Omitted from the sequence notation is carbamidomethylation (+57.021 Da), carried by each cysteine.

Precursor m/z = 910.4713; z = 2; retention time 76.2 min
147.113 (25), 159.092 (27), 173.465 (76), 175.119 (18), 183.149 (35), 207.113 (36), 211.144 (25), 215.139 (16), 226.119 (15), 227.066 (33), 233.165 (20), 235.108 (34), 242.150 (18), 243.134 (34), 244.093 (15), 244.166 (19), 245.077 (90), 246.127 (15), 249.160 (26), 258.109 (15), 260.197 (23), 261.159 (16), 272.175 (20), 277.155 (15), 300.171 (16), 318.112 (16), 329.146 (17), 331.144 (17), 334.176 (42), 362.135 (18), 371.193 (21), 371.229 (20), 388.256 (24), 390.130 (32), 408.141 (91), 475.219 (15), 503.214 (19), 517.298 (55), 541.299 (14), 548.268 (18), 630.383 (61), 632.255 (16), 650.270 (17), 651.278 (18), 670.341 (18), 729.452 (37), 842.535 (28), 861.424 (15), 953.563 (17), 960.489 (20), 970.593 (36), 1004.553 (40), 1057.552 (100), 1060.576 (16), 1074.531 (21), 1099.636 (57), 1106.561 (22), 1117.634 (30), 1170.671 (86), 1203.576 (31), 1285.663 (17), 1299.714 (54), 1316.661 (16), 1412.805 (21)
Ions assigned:
147.113	y1
215.139	internal-LE-CO
227.066	b2-H2O
242.150	internal-QL
243.134	internal-LE
245.077	b2
249.160	internal-YL-CO
258.109	internal-EQ
260.197	y2
277.155	internal-YL
329.146	internal-AEQ
371.193	internal-EQL
371.229	y3-NH3
388.256	y3
390.130	b3-H2O
408.141	b3
503.214	b4-H2O
517.298	y4
630.383	y5
632.255	b5-H2O
650.270	b5
729.452	y6
842.535	y7
953.563	y8-NH3
970.593	y8
1099.636	y9
1170.671	y10
1299.714	y11
1412.805	y12
Best hit: EDYLEAEQLVIEQLK - firm
Modifications: none
Formula: C81H130N18O29
Precursor error: +1.6 ppm
Matched intensity: 53%
Neutral mass: 1818.928 Da
Residues whose order the peaks leave open: E1-D2

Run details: Conditions of this sample: organism: mouse gut microbiome with Escherichia coli spike-in; material: feces peptides spiked with E. coli peptides; treatment: 13C-labeled E. coli peptide spike-in; dose: 2 atom% 13C. Proteins were subjected to digestion with trypsin. How were the spectra acquired? On Orbitrap Fusion, using HCD.